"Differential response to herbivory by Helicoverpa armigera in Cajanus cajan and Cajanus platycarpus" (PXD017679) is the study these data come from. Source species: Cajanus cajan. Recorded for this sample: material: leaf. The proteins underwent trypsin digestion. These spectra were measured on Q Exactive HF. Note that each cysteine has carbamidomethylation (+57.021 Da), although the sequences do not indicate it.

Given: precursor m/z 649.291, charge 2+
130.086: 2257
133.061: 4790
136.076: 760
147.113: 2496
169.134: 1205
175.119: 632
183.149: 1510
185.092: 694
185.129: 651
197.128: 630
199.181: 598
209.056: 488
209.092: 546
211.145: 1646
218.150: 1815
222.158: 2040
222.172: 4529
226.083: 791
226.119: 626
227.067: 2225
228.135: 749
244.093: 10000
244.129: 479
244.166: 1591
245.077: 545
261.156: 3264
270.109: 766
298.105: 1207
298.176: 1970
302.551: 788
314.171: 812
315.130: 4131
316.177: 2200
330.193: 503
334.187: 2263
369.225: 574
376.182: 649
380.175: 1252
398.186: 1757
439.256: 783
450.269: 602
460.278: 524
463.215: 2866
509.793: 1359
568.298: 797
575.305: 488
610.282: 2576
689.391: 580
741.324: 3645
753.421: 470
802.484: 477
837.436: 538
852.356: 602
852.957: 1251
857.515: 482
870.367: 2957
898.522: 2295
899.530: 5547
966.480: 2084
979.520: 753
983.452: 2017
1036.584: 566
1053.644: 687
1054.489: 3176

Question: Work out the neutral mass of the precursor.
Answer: It comes to 1296.567 Da, via (m/z − 1.00728) × 2.

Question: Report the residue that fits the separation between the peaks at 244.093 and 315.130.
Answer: Spacing 71.037 -> alanine (A), residue mass 71.037.

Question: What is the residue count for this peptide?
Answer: Peptide length = 11 residues.

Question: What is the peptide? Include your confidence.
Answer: DQALEMFSDNK
How sure: 99%

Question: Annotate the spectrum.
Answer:
ion	m/z
y1	147.113
y2	261.156
y3	376.182
y4	463.215
y5	610.282
y6	741.324
y7	870.367
y8	983.452
y9	1054.489
b2	244.093
b3	315.130
y1-NH3	130.086
y2-NH3	244.129
y7-H2O	852.356
b2-H2O	226.083
b2-NH3	227.067
b3-NH3	298.105
internal AL	185.129
internal ALE	314.171
Likely co-fragmented peptide: M(ox)IHPIIDELAK, charge 2, m/z 648.35; its peaks: y2 218.150, b3 398.186, y4 460.278, y5 575.305, y8 898.522